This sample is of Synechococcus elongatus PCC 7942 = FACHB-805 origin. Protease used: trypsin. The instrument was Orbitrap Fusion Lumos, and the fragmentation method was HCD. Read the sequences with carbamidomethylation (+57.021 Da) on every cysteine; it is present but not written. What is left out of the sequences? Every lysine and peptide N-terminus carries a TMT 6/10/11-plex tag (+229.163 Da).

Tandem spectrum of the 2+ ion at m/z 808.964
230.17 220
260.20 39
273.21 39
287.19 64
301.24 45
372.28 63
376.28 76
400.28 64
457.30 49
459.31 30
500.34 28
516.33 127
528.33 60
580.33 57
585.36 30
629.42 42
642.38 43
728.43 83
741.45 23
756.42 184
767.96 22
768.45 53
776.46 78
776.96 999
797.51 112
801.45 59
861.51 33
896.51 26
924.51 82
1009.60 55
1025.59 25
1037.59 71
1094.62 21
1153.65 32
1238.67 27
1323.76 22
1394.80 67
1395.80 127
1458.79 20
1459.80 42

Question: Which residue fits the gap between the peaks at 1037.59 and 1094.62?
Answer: Delta = 57.03; match: glycine (G) (residue mass 57.02).

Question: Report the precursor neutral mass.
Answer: 1615.913 Da, from (m/z − 1.00728) × 2.

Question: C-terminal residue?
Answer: K (lysine).

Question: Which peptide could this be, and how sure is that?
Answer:
  GLGAGGNPAIGM(ox)K (confidence 0.99)

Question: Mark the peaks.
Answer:
  776.96 parent-CH4SO^2+
  230.17 tag ion
  756.42 b7
  516.33 y3-CH4SO
  797.51 y6-CH4SO
  728.43 a7
  924.51 b9
  376.28 y1
  1037.59 b10
  287.19 b1
  400.28 b2
  372.28 a2
  528.33 b4
  580.33 y3
  1009.60 a10
  457.30 b3
  642.38 b6
  629.42 y4-CH4SO
  861.51 y6
  1153.65 y11-CH4SO
  585.36 b5
  459.31 y2-CH4SO
  500.34 a4
  896.51 a9
  1025.59 y9-CH4SO
  1094.62 b11

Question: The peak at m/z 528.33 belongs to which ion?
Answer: What appears at m/z 528.33 is b4, namely the first 4 residues (GLGA), charge 1+.

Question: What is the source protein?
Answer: Cell division protein FtsZ (ftsZ, O85785), residues 94 to 106.

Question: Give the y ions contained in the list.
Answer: y1, y3 and y6.

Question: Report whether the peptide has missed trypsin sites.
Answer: No.